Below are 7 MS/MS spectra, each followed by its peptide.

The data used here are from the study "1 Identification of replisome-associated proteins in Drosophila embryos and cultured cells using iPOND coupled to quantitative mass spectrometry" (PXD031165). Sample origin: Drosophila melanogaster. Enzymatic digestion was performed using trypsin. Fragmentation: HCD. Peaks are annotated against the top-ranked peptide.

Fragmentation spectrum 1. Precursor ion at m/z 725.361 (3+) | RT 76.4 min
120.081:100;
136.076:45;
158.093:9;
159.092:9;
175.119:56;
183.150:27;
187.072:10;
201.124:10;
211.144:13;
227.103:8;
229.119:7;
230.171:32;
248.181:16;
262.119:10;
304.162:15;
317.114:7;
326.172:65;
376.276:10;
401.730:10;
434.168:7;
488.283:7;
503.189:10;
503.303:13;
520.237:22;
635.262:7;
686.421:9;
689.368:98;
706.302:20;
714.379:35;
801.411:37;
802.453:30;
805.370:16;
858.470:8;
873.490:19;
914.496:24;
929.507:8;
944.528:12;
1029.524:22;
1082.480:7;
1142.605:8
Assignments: 120.081 Imm-F | 136.076 Imm-Y | 158.093 y1-NH3 | 175.119 y1 | 187.072 int(AD) | 201.124 int(DL-CO) | 229.119 int(DL) | 230.171 cleaved tag | 262.119 int(FN) | 304.162 y2 | 503.303 b3 | 520.237 y4 | 635.262 y5 | 689.368 b5 | 706.302 y6 | 802.453 b6 | 805.370 y7 | 873.490 b7 | 944.528 b8 | 1082.480 y9
Shortlist:
- (+229.16)-TTAADLAAFNYVADSEER isolated at M+1, probability 0.99
PTMs: a TMT 6/10/11-plex tag on the N-terminus
Calculated monoisotopic mass: 2172.0538 Da
Intensity explained: 61%
Cleavages seen: 12 of 17
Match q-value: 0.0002
Taxon: Drosophila melanogaster

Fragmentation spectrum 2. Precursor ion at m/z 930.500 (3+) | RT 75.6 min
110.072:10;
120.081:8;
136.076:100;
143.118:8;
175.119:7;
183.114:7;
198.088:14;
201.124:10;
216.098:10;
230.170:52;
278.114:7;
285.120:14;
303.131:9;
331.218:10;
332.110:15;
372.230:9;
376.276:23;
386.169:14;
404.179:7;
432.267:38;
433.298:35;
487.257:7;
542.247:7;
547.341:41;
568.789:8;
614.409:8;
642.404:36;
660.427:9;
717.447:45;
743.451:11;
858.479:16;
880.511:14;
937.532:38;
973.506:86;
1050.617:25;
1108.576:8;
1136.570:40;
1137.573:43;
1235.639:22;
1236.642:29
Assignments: 136.076 Imm-Y | 183.114 int(VT-H2O) | 198.088 int(NT-H2O) | 201.124 int(VT) | 216.098 int(NT) | 230.170 cleaved tag | 278.114 int(GYG) | 285.120 int(TSN-H2O) | 303.131 int(TSN) | 331.218 b1 | 332.110 int(TDD) | 376.276 y1 | 404.179 int(TSNT) | 432.267 b2 | 433.298 y2 | 542.247 int(PLTDD) | 547.341 y3 | 614.409 a4 | 642.404 b4 | 660.427 y4 | 717.447 y5 | 743.451 b5 | 858.479 b6 | 880.511 y6 | 937.532 y7 | 973.506 b7 | 1050.617 y8 | 1108.576 a8 | 1136.570 b8 | 1137.573 b8 isotope | 1235.639 b9 | 1236.642 b9 isotope
Shortlist:
- (+229.16)-TTPLTDDYVTSNTVLGYGINGK(+229.16) isolated at M+2, probability 0.98
PTMs: a TMT 6/10/11-plex tag on the N-terminus and a TMT 6/10/11-plex tag on K22
Calculated monoisotopic mass: 2786.4744 Da
Intensity explained: 92%
Cleavages seen: 16 of 21
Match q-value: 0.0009

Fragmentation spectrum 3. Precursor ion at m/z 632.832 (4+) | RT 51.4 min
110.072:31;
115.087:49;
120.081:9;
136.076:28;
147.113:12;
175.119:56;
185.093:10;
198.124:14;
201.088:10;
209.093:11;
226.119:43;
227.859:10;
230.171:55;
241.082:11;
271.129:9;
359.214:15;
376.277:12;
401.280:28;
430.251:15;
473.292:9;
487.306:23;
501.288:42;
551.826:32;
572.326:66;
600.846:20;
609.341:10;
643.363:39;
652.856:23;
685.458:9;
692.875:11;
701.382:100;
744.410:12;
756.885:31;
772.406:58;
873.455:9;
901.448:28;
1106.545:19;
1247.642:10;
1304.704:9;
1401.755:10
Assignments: 175.119 y1 | 185.093 int(PS) | 198.124 int(PQ-CO) | 201.088 int(AE) | 226.119 int(PQ) | 230.171 cleaved tag | 359.214 b1 | 401.280 y5^2 | 430.251 b2 | 473.292 a3 | 487.306 y7^2 | 501.288 b3 | 551.826 y8^2 | 572.326 b4 | 609.341 y9^2 | 643.363 b5 | 652.856 y10^2 | 685.458 y4-NH3 | 692.875 y11-NH3^2 | 701.382 y11^2 | 744.410 a6 | 772.406 b6 | 873.455 a7 | 901.448 b7 | 1304.704 y10 | 1401.755 y11
Shortlist:
- (+229.16)-EAAAAEEPQPSDEGDVVAK(+229.16)R isolated at M+1, probability 0.99
PTMs: a TMT 6/10/11-plex tag on the N-terminus and a TMT 6/10/11-plex tag on K19
Calculated monoisotopic mass: 2526.2968 Da
Intensity explained: 74%
Cleavages seen: 14 of 19
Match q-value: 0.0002
Taxon: Drosophila melanogaster

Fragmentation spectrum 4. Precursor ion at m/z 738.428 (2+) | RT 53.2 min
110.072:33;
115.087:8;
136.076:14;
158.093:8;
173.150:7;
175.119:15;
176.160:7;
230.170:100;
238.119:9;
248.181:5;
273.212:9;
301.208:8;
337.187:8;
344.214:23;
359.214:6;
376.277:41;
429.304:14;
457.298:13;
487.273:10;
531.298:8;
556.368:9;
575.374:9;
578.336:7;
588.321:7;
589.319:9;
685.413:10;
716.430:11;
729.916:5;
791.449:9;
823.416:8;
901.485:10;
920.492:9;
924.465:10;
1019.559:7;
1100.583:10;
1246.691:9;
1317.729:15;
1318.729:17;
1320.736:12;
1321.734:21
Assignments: 230.170 cleaved tag | 344.214 b1 | 376.277 y1 | 429.304 a2 | 457.298 b2 | 556.368 b3 | 575.374 y3 | 685.413 b4 | 729.916 precursor-NH3^2 | 791.449 y5 | 901.485 b6 | 920.492 y6 | 1019.559 y7 | 1100.583 b8
Shortlist:
- (+229.16)-NIVESEAQK(+229.16), probability 0.99
PTMs: a TMT 6/10/11-plex tag on the N-terminus and a TMT 6/10/11-plex tag on K9
Calculated monoisotopic mass: 1474.8397 Da
Intensity explained: 49%
Cleavages seen: 6 of 8
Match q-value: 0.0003

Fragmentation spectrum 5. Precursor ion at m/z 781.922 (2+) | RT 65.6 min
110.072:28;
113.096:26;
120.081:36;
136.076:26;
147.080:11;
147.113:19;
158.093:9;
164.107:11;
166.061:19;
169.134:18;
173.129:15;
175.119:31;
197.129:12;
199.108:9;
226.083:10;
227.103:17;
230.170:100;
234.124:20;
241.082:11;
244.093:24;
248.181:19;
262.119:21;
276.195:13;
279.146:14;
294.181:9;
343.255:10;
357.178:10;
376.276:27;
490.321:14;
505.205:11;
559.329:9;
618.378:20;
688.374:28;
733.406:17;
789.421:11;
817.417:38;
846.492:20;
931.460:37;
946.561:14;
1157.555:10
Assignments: 120.081 Imm-F | 230.170 cleaved tag | 234.124 a2 | 262.119 b2 | 357.178 int(NEL) | 376.276 y1 | 490.321 y2 | 505.205 b4 | 618.378 y3 | 733.406 y4 | 846.492 y5
Shortlist:
- NFNELVLDQNK(+229.16), probability 0.99
PTMs: a TMT 6/10/11-plex tag on K11
Calculated monoisotopic mass: 1561.8303 Da
Intensity explained: 37%
Cleavages seen: 7 of 10
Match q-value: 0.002

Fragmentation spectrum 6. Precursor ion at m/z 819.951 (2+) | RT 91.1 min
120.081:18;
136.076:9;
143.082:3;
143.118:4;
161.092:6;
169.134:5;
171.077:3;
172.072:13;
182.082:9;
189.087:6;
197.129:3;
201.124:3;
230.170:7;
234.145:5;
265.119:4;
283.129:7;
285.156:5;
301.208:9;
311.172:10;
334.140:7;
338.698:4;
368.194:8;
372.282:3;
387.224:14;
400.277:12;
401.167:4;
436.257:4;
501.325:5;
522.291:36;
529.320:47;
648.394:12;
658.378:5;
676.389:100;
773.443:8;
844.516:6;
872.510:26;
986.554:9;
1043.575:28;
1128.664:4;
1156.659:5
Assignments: 120.081 Imm-F | 136.076 Imm-Y | 161.092 int(ST-CO) | 169.134 int(PV-CO) | 171.077 int(ST-H2O) | 172.072 int(NG) | 182.082 y1 | 189.087 int(ST) | 197.129 int(PV) | 201.124 int(LS) | 230.170 cleaved tag | 265.119 y2-H2O | 283.129 y2 | 285.156 int(NGL) | 301.208 b1 | 311.172 int(PVN) | 368.194 int(PVNG) | 372.282 a2 | 400.277 b2 | 501.325 a3 | 529.320 b3 | 648.394 a4 | 658.378 b4-H2O | 676.389 b4 | 773.443 b5 | 844.516 a6 | 872.510 b6 | 986.554 b7 | 1043.575 b8 | 1128.664 a9 | 1156.659 b9
Shortlist:
- (+229.16)-AVEFPVNGLLSTY, probability 0.99
PTMs: a TMT 6/10/11-plex tag on the N-terminus
Calculated monoisotopic mass: 1637.8868 Da
Intensity explained: 83%
Cleavages seen: 11 of 12
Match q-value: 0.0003

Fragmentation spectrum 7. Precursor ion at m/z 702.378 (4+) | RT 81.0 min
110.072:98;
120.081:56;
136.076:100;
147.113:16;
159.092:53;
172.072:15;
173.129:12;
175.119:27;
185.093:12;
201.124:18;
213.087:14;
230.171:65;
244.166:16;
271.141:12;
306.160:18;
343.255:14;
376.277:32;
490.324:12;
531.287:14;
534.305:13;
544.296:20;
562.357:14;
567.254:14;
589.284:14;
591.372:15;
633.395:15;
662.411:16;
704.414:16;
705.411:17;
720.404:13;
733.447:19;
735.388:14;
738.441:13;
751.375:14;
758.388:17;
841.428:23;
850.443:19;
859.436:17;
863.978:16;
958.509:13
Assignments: 136.076 Imm-Y | 175.119 y1 | 230.171 cleaved tag | 271.141 int(VGN) | 534.305 y4 | 544.296 b3 | 704.414 y6 | 705.411 y6 isotope | 758.388 b5 | 841.428 b6-H2O | 859.436 b6 | 958.509 b7
Shortlist:
- (+229.16)-GEQVDTVIVGNVIASSSTDGIYVPR isolated at M+1, probability 0.90
PTMs: a TMT 6/10/11-plex tag on the N-terminus
Calculated monoisotopic mass: 2804.4759 Da
Intensity explained: 36%
Cleavages seen: 7 of 24
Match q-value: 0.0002
Taxon: Drosophila melanogaster